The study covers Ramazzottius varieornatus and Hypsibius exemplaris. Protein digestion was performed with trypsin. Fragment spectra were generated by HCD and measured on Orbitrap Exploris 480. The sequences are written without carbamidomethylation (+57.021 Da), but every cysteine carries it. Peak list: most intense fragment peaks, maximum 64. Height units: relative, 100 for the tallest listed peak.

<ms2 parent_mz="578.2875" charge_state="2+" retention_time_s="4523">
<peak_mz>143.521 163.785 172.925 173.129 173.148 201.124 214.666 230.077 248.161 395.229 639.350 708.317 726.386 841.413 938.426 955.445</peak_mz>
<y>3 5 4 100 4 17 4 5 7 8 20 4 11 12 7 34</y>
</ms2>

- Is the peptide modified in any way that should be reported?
  None to report.

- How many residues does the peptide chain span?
  Number of residues: 10.

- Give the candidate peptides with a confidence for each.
  SLNDSPFFTK
ID confidence: confident

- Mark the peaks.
  248.161 is y2 +TK; 395.229 is y3 +F; 639.350 is y5 +PF; 726.386 is y6 +S; 841.413 is y7 +D; 955.445 is y8 +N; 201.124 is b2 +SL; 938.426 is y8-NH3; 173.129 is a2; 230.077 is internal ND

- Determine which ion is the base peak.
  The signal at m/z 173.129 corresponds to a2, namely the first 2 residues (SL), charge 1+, minus CO.